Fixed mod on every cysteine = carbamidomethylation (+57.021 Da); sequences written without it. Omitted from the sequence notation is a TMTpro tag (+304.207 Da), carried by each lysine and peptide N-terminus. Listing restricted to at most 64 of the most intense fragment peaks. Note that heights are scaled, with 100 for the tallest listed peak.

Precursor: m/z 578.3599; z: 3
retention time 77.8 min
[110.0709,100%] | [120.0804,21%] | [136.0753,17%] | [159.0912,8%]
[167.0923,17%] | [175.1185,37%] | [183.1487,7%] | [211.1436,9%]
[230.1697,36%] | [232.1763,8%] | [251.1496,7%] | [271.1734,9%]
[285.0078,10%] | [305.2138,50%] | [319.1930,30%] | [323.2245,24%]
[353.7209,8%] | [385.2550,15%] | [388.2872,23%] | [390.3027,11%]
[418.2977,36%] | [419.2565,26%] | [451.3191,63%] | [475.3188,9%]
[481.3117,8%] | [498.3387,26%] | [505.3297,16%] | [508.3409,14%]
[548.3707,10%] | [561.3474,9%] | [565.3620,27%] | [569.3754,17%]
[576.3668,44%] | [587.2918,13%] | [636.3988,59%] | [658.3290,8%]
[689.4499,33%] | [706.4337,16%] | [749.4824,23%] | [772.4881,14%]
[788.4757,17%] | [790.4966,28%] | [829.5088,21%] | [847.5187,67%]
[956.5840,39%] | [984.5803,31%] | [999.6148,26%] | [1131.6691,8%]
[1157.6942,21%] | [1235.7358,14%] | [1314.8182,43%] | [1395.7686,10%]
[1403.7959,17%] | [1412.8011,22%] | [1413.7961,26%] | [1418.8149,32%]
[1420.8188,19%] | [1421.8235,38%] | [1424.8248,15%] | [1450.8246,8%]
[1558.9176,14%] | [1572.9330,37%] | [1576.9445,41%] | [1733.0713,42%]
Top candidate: ISALTGHLANK, 0.99
Modifications: only the fixed ones | Elemental formula: C65[13C]14H135N17[15N]4O21 | Protein: Ankycorbin (Rai14, Q9EP71) | Species: Mus musculus | Order not fixed by the main ion series: none
Peak annotations: 451.32: y1+, 565.36: y2+, 636.40: y3+, 749.48: y4+, 1157.69: y8+, 418.30: b1+, 505.33: b2+, 576.37: b3+, 689.45: b4+, 790.50: b5+, 847.52: b6+, 984.58: b7+, 772.49: b5-H2O+, 829.51: b6-H2O+, 390.30: a1+, 548.37: a3+, 956.58: a7+, 110.07: imm H, 305.21: tag ion

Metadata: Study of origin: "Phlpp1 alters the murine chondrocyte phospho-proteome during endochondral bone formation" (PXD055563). Species: Mus musculus. Sample details: material: chondrocytes; extract: total protein (unenriched); fraction: 10. Enzyme: trypsin. MS used: Orbitrap Fusion Lumos.